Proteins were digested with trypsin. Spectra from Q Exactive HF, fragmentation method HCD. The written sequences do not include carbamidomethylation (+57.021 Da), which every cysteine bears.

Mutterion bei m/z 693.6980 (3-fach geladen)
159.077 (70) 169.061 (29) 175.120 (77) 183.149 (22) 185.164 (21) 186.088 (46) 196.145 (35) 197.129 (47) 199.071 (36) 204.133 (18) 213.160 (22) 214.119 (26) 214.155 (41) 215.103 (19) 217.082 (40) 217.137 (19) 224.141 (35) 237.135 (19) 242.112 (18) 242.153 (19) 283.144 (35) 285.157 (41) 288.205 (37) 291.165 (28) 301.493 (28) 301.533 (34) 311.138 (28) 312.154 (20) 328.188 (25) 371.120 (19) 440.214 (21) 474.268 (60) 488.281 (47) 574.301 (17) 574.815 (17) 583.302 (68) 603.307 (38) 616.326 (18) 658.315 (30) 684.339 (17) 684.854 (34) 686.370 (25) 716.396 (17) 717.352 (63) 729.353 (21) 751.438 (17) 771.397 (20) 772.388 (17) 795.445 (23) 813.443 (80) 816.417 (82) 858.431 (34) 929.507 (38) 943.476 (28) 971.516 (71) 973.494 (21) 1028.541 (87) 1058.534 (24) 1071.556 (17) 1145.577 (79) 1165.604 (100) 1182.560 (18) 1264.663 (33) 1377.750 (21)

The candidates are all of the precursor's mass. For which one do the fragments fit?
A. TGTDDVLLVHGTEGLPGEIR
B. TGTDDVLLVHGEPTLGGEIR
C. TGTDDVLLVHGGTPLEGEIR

(C)
Ion types: b and y; matched: 11 for A, 11 for B and 14 for C.

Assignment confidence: 99%
Fragment ions:
* 159.08 = b2
* 175.12 = y1
* 242.11 = b3-H2O
* 288.21 = y2
* 328.19 = DVL internal
* 474.27 = y4
* 583.30 = b12^2+
* 603.31 = y5
* 716.40 = y6
* 795.45 = y15^2+
* 813.44 = y7
* 971.52 = y9
* 1028.54 = y10
* 1165.60 = b12
* 1264.66 = y12
* 1377.75 = y13